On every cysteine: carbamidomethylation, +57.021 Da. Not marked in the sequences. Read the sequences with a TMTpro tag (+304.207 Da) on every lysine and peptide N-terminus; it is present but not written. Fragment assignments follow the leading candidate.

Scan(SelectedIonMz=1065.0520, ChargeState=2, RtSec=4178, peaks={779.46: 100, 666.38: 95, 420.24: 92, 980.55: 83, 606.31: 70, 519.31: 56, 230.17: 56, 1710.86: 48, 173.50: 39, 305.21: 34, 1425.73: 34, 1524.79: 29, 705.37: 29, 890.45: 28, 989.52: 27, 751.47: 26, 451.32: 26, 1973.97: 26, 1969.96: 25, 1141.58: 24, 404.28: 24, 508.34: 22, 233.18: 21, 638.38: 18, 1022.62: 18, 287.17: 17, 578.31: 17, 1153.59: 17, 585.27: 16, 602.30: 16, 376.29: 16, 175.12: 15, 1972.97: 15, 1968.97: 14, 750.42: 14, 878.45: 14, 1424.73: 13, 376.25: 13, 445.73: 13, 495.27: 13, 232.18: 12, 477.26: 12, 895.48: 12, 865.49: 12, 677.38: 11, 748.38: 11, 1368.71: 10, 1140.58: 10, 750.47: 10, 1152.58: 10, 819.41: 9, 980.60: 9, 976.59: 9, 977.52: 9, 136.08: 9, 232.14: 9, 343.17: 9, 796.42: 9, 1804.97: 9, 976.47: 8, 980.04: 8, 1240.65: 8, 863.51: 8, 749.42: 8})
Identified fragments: immonium Y at 136.08 | y1 at 175.12 | y2 at 232.14 | tag ion at 305.21 | y3-NH3 at 343.17 | b1 at 420.24 | b2 at 477.26 | a3 at 578.31 | y5-NH3 at 585.27 | y5 at 602.30 | b3 at 606.31 | a4 at 677.38 | b4 at 705.37 | b6 at 819.41 | y7 at 878.45 | b7 at 890.45 | y8 at 977.52 | b8 at 989.52 | y9 at 1140.58 | b9 at 1152.58 | y13 at 1424.73
Rank 1: DGEVGGAVYVYINQQGR
Est. probability: 0.99
Formula: C87[13C]7H146N24[15N]2O30; Precursor mass error: +1.0 ppm; Matched intensity: 31%; Bonds covered: 12 of 16; Taxon: Rattus norvegicus; Residues whose order the peaks leave open: Y11-I12, N13-Q15

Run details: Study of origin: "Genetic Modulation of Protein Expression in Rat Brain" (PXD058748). The origin of the sample is Rattus norvegicus. The sample: material: whole brain. Digested with trypsin. Spectra from Orbitrap Fusion, fragmentation method HCD.